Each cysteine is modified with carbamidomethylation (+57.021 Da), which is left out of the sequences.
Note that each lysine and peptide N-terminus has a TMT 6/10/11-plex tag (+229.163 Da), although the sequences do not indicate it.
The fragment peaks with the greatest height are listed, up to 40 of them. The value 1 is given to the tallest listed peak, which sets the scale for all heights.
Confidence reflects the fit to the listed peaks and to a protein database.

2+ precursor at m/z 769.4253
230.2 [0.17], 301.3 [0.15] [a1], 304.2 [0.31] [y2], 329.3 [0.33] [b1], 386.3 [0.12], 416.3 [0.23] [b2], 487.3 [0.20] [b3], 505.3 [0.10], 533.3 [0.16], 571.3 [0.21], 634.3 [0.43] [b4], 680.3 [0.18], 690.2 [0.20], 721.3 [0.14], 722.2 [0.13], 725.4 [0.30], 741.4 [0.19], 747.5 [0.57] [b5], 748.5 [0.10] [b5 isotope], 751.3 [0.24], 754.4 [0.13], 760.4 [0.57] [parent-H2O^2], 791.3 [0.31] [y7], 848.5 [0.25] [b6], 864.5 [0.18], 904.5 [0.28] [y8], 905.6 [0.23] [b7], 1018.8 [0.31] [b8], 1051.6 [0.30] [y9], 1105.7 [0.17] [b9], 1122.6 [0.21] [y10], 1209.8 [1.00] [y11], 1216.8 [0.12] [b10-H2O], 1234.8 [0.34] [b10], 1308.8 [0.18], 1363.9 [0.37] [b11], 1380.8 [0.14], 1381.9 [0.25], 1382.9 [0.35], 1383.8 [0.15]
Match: VSAFLTGLSEER - 99%
Modifications: only the fixed ones | Error: +0.6 ppm | Matched intensity: 66% | Bond coverage: 11 of 11 | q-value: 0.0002 | Protein: Ubiquitin hydrolase (PAPYR_2143, A0ABQ8UTZ8) | Position in protein: 231-242 | Taxon: Paratrimastix pyriformis | Order not fixed by the main ion series: none

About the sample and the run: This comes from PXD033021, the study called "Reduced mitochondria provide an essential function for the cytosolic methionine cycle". The sample was prepared from Paratrimastix pyriformis. Conditions of this sample: material: cells; tmt channels: differential centrifugation subcellular fractions (LOPIT). Digestion enzyme: trypsin. Spectra were recorded on Orbitrap Fusion using CID fragmentation. Fragment masses are of low resolution, good to about 0.5 m/z.